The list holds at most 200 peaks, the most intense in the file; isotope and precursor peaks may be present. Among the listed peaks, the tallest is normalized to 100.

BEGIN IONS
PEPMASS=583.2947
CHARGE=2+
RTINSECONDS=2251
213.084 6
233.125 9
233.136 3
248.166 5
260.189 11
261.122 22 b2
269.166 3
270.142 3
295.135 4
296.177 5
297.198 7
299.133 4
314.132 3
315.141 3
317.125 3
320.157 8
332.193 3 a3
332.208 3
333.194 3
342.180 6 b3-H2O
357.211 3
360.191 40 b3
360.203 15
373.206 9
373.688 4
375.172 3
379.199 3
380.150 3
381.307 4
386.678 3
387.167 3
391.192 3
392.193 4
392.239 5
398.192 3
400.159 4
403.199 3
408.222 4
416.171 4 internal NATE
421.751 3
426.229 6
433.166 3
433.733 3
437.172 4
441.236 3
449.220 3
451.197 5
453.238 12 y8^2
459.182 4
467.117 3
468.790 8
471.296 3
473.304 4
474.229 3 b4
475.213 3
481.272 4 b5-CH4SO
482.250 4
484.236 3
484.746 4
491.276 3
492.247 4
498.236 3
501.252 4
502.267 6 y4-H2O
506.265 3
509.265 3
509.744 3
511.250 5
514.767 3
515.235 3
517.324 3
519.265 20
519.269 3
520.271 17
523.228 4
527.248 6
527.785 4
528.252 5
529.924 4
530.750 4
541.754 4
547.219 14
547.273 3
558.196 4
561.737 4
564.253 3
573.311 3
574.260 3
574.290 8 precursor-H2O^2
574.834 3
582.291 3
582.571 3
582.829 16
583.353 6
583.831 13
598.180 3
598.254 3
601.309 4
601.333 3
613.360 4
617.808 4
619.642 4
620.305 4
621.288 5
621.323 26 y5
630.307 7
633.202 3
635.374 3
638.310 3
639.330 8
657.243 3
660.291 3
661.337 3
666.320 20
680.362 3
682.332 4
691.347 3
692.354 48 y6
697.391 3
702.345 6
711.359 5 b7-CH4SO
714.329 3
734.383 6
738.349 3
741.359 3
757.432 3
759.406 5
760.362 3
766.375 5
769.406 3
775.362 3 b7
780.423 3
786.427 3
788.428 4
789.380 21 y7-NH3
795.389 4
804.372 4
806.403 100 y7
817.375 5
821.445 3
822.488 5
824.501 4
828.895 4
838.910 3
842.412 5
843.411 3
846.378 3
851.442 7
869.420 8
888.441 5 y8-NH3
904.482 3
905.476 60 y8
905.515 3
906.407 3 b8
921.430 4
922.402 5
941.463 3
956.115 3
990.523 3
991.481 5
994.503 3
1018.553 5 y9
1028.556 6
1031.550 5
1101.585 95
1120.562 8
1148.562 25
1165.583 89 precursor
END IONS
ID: M[Oxidation]LVNATEMLK [95%]
Chemical formula: C49H88N12O16S2
Cleavages seen: 7 of 9
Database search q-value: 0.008

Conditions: The protease used was trypsin.